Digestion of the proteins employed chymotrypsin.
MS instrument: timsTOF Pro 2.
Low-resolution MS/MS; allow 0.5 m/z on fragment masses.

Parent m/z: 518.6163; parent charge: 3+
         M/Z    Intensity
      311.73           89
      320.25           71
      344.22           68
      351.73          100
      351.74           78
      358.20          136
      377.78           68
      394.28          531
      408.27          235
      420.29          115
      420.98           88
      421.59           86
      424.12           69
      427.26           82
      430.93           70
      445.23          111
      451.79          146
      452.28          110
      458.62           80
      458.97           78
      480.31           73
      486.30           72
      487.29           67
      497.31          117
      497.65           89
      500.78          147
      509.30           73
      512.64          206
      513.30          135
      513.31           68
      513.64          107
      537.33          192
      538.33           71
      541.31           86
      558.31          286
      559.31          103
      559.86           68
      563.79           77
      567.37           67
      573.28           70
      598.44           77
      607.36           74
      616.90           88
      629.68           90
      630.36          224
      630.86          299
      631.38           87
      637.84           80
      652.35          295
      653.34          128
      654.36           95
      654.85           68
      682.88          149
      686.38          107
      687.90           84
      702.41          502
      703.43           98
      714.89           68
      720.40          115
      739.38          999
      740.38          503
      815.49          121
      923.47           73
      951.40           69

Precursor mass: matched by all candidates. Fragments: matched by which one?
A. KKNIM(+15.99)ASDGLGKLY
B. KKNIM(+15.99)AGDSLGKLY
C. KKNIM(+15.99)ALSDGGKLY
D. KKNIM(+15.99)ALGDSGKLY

Selected: C, KKNIM(+15.99)ALSDGGKLY.

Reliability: 99%
Ions assigned:
* 739.38 = y(7)
* 740.38 = y(7) 13C
* 702.41 = b(6)
* 652.35 = y(6)
* 408.27 = b(7)++
* 630.36 = b(12)++
* 512.64 = prec-H2O+++
* 537.33 = y(5)
* 451.79 = b(8)++
* 653.34 = y(6) 13C
* 815.49 = b(7)
* 351.73 = b(6)++
* 703.43 = b(6) 13C
* 923.47 = y(9)
* 480.31 = y(4)
* 509.30 = b(9)++
* 538.33 = y(5) 13C